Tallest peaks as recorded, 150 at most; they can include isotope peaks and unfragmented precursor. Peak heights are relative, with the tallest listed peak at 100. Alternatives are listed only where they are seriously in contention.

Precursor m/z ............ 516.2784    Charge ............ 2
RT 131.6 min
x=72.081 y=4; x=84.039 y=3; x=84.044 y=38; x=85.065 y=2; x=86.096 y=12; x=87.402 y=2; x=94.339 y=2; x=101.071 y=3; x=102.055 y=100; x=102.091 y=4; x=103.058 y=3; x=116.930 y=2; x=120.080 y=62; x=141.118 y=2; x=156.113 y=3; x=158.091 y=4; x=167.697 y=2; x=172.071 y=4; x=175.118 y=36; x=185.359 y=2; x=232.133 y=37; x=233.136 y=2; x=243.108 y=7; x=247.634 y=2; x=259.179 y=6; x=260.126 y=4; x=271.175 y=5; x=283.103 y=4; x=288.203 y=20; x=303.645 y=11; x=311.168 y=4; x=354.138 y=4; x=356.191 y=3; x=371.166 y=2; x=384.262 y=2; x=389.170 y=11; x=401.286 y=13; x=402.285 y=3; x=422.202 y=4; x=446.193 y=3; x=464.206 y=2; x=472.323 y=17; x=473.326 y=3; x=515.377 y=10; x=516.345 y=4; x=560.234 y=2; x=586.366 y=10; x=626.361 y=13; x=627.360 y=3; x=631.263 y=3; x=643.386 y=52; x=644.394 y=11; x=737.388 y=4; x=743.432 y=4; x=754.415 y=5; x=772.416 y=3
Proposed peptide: TEASGNIAIR (prob. 55%) or TEASGNAIIR (prob. 15%) or EPGEFALLR (prob. 5%)
Peak labels (top candidate):
m/z 84.04: E-H2O immonium
m/z 86.10: L/I immonium
m/z 102.06: E immonium
m/z 103.06: E immonium iso1
m/z 158.09: y1-NH3
m/z 175.12: y1
m/z 271.18: y2-NH3
m/z 288.20: y2
m/z 356.19: int(GNIA)
m/z 389.17: b4
m/z 446.19: b5
m/z 472.32: y4
m/z 473.33: y4 iso1
m/z 560.23: b6
m/z 586.37: y5
m/z 626.36: y6-NH3
m/z 627.36: y6-NH3 iso1
m/z 643.39: y6
m/z 644.39: y6 iso1

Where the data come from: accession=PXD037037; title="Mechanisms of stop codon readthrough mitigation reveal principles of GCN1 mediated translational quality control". The study's record names Caenorhabditis elegans and Homo sapiens. Proteolytic enzyme: trypsin. The fragmentation method was HCD, and the measurements were made on Q Exactive HF.